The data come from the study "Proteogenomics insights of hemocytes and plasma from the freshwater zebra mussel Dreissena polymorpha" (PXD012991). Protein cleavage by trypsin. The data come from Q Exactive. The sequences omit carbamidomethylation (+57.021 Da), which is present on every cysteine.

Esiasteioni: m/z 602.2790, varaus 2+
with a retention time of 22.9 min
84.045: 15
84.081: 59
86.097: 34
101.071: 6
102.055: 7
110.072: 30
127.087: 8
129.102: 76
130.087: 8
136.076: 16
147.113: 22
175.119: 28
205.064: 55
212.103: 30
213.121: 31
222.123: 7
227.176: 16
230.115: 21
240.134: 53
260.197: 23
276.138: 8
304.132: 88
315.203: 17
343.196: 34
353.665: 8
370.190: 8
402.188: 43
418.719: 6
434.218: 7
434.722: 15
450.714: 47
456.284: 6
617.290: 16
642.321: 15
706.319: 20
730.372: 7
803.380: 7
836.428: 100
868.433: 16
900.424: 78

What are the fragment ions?
175.12 y1 +R
706.32 y6
353.67 y6++
803.38 y7 +P
402.19 y7++
900.42 y8 +P
450.71 y8++
205.06 b2 +M(+15.99)G
304.13 b3 +V
642.32 y6-CH4SO
370.19 y7-CH4SO++
836.43 y8-CH4SO
418.72 y8-CH4SO++
240.13 b3-CH4SO
276.14 a3
84.05 imm(E-H2O)
102.06 imm(E)

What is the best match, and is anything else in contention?
M(+15.99)GVPPPETM(+15.99)GR
ID confidence: almost certain